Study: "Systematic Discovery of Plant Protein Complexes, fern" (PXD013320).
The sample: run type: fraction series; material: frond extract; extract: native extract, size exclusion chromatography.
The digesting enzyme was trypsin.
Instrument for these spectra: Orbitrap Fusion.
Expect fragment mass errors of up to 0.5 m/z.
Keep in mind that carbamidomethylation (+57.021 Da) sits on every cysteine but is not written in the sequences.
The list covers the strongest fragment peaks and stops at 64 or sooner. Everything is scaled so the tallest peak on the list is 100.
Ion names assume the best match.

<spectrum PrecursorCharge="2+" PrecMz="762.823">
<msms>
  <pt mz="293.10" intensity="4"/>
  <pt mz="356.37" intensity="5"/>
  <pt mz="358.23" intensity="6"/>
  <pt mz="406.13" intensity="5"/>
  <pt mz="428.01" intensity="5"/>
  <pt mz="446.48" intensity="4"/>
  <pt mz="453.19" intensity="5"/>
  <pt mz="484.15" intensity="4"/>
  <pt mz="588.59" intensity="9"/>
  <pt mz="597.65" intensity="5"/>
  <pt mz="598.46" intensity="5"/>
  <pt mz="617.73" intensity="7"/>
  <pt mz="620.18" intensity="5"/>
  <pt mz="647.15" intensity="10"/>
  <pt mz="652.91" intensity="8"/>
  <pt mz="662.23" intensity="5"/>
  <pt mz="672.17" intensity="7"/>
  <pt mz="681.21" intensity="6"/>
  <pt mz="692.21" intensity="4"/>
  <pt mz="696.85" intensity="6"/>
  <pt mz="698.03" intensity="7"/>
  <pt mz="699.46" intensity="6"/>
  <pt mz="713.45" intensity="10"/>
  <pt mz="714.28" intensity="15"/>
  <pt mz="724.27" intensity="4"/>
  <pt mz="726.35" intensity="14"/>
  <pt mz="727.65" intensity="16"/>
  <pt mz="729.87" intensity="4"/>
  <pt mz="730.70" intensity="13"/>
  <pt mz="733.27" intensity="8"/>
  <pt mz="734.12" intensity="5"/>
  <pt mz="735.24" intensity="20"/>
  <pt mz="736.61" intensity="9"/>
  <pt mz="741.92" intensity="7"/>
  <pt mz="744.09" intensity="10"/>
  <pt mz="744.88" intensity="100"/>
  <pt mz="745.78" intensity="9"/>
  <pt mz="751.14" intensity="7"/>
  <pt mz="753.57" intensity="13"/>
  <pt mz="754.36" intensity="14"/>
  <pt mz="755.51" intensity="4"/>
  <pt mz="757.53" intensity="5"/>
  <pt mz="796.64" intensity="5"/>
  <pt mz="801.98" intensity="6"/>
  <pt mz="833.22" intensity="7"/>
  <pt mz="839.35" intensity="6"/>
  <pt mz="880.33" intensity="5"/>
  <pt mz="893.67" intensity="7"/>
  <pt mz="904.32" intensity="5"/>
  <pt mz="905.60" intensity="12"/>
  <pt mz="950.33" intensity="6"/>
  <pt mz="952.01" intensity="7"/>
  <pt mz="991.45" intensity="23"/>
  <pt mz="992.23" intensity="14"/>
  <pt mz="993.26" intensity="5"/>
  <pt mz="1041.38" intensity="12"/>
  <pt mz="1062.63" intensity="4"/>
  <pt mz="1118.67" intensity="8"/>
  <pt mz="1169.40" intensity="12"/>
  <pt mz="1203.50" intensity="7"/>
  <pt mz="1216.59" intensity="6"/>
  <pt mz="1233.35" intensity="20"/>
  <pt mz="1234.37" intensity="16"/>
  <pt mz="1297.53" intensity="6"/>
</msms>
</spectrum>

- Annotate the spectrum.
  * 484.15 = y4
* 833.22 = y7
* 904.32 = y8
* 991.45 = y9
* 588.59 = y12(2+)
* 1233.35 = y13
* 406.13 = b4
* 692.21 = b8
* 1041.38 = b11
* 1169.40 = b12
* 753.57 = prec-H2O(2+)
* 1234.37 = y13+i

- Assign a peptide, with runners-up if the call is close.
  YQGGGASADSM(+15.99)QSLH, confident, 99%

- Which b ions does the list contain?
  b4, b8, b11 and b12.

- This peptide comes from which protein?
  Fructose-bisphosphate aldolase (KP509_28G014000, A0A8T2R9S8), residues 337 to 351.